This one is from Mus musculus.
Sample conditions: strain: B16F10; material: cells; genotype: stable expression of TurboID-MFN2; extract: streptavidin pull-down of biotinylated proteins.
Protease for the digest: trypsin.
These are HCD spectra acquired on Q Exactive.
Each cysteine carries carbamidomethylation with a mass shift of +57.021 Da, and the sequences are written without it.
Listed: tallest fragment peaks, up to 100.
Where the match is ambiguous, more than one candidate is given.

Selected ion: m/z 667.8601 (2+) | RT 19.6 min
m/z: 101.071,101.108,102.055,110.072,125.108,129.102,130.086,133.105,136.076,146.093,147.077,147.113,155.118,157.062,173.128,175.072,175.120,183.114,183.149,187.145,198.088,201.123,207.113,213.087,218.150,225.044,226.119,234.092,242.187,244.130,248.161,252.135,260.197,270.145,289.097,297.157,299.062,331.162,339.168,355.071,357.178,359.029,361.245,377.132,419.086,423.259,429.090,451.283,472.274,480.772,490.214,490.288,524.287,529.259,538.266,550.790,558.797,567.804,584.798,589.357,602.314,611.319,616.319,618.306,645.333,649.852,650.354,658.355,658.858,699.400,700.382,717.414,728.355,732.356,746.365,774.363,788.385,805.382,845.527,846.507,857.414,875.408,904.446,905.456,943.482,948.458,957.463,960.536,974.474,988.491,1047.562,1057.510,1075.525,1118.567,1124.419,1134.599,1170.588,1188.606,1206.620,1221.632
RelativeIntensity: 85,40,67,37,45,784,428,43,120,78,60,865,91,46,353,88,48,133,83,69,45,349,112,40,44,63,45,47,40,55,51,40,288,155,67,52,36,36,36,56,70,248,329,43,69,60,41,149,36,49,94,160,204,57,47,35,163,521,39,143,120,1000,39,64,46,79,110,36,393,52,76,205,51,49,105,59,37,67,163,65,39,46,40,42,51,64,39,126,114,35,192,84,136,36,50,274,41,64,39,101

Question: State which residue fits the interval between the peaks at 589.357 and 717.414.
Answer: Gap of 128.057 observed, consistent with residue mass 128.059 for glutamine (Q).

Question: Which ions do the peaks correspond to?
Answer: 147.113: y(1) +K, 260.197: y(2) +L, 361.245: y(3) +T, 490.288: y(4) +E, 589.357: y(5) +V, 717.414: y(6) +Q, 423.259: y(7)++ +K, 960.536: y(8) +D, 480.772: y(8)++, 1047.562: y(9) +S, 524.287: y(9)++, 1134.599: y(10) +S, 567.804: y(10)++, 1221.632: y(11) +S, 611.319: y(11)++, 201.123: b(2) +LS, 490.214: b(5) +SSD, 618.306: b(6) +K, 746.365: b(7) +Q, 974.474: b(9) +VE, 1075.525: b(10) +T, 538.266: b(10)++, 1188.606: b(11) +L, 129.102: y(1)-H2O, 130.086: y(1)-NH3, 242.187: y(2)-H2O, 472.274: y(4)-H2O, 699.400: y(6)-H2O, 700.382: y(6)-NH3, 558.797: y(10)-H2O++, 602.314: y(11)-H2O++, 183.114: b(2)-H2O, 270.145: b(3)-H2O, 357.178: b(4)-H2O, 728.355: b(7)-H2O, 1057.510: b(10)-H2O, 529.259: b(10)-H2O++, 173.128: a(2), 658.858: prec-H2O++, 147.077: internal SS-CO, 157.062: internal SS-H2O, 175.072: internal SS, 244.130: internal DK, 331.162: internal SDK, 377.132: internal SSSD, 101.071: Imm-Q, 101.108: Imm-K, 102.055: Imm-E

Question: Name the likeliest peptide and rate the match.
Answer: LSSSDKQVETLK
Match probability: 99%

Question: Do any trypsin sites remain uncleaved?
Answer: 1; cleavage was missed after K6.

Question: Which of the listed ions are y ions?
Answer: y1, y2, y3, y4, y5, y6, y7, y8, y9, y10 and y11.